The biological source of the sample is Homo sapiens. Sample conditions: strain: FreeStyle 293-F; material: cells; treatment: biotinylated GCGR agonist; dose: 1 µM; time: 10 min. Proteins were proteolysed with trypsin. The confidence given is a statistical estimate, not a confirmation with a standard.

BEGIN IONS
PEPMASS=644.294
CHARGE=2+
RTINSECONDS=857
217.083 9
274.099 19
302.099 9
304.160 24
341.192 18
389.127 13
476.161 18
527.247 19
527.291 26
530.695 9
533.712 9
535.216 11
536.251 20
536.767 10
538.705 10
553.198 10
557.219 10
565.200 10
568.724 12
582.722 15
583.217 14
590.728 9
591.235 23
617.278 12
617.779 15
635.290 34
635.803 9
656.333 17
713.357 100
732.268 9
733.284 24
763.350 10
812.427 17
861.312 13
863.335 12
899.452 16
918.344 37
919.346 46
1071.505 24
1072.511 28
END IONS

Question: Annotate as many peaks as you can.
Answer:
| m/z | ion |
|---|---|
| 341.192 | y3 +HGK |
| 527.291 | y5 +SV |
| 656.333 | y6 +E |
| 713.357 | y7 +G |
| 812.427 | y8 +V |
| 899.452 | y9 +S |
| 1071.505 | y11 +GD |
| 536.251 | y11^2+ |
| 217.083 | b2 +SE |
| 274.099 | b3 +G |
| 389.127 | b4 +D |
| 476.161 | b5 +S |
| 527.247 | y11-18^2+ |
| 557.219 | b6-18 |
| 635.290 | precursor-18^2+ |
| 302.099 | EGD internal |
| 1072.511 | y11 M+1 |

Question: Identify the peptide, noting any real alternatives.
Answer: SEGDSVGESVHGK, 99%

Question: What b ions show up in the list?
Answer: b2, b3, b4 and b5.